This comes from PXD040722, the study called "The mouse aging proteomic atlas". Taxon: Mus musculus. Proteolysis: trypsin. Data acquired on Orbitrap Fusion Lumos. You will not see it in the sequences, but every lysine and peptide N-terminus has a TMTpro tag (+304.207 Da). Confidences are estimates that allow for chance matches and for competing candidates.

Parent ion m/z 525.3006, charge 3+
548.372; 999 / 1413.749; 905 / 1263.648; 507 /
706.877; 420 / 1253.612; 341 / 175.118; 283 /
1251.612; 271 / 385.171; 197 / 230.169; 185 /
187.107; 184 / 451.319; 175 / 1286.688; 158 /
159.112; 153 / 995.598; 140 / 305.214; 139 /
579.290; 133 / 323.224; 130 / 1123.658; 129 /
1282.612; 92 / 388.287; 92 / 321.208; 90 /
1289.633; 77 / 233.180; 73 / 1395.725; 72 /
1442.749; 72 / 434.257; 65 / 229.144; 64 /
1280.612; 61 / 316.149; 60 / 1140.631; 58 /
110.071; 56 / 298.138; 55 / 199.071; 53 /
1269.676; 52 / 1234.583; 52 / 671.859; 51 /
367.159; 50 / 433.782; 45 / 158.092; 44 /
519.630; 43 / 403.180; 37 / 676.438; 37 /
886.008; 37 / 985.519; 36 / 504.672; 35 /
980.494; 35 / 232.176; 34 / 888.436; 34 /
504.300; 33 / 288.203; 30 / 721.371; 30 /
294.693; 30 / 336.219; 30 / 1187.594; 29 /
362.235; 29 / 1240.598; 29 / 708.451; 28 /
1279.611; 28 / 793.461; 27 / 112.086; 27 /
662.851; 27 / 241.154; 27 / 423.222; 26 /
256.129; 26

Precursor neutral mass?
1572.880 Da, the result of (m/z minus 1.00728) times 3.

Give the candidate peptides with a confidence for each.
EKEQM[+31.9898]LR (prob. 90%)

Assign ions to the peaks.
112.086 (Imm-R-NH3), 158.092 (y(1)-NH3), 175.118 (y(1)), 288.203 (y(2)), 305.214 (intact tag), 433.782 (b(2)^2+), 434.257 (b(1)), 579.290 (y(4)), 995.598 (b(3)), 1123.658 (b(4)), 1140.631 (y(6)), 1286.688 (b(5))

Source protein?
Ezrin (Ezr, P26040), residues 336 to 342.

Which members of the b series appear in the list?
b1, b2, b3, b4 and b5.